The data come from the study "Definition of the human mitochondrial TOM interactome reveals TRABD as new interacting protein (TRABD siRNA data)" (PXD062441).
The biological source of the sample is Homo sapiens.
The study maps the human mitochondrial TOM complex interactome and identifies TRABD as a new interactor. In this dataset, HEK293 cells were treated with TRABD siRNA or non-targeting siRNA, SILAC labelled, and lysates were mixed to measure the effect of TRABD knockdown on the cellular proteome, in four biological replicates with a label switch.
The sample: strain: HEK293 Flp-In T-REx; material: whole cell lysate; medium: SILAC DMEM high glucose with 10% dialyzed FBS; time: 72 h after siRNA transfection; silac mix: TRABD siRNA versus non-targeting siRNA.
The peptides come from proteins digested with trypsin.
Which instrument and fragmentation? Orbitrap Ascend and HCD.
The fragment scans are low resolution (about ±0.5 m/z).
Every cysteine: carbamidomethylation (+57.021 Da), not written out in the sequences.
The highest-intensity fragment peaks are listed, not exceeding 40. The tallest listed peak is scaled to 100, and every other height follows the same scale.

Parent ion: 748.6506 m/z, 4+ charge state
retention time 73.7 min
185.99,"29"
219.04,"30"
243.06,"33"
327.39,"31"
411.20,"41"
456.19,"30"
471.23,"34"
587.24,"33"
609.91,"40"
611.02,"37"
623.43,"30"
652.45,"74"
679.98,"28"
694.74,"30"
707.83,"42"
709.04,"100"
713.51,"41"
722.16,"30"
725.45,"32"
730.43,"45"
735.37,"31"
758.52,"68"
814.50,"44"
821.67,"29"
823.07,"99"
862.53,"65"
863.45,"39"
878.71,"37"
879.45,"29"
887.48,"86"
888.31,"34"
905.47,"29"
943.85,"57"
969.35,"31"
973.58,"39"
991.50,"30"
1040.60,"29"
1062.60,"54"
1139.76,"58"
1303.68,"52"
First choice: K(+8)LEDQLQGGQLEEVILQAEHELNLAR(+10)
Match confidence: 0.90
Competing matches: none
Mods: a heavy SILAC label on K1 and a heavy SILAC label on R26; Calculated monoisotopic mass: 2990.5792 Da; Error: -2.0 ppm; Share of listed intensity explained: 47%; Bond coverage: 11 of 25; Protein's organism: Homo sapiens; Order not shown by the fragments: K1-L6, Q7-Q10, L16-Q17, E21-R26
Fragment ions:
185.99,"29" <?>
219.04,"30" <?>
243.06,"33" <?>
327.39,"31" <?>
411.20,"41" <?>
456.19,"30" <?>
471.23,"34" <?>
587.24,"33" <?>
609.91,"40" <b11^2>
611.02,"37" <?>
623.43,"30" <?>
652.45,"74" <y11^2>
679.98,"28" <?>
694.74,"30" <?>
707.83,"42" <?>
709.04,"100" <y12^2>
713.51,"41" <?>
722.16,"30" <?>
725.45,"32" <y6>
730.43,"45" <?>
735.37,"31" <b6>
758.52,"68" <y13^2>
814.50,"44" <?>
821.67,"29" <?>
823.07,"99" <y14^2>
862.53,"65" <y7>
863.45,"39" <?>
878.71,"37" <?>
879.45,"29" <y15-17^2>
887.48,"86" <y15^2>
888.31,"34" <?>
905.47,"29" <?>
943.85,"57" <y16^2>
969.35,"31" <?>
973.58,"39" <?>
991.50,"30" <y8>
1040.60,"29" <?>
1062.60,"54" <y9>
1139.76,"58" <?>
1303.68,"52" <y11>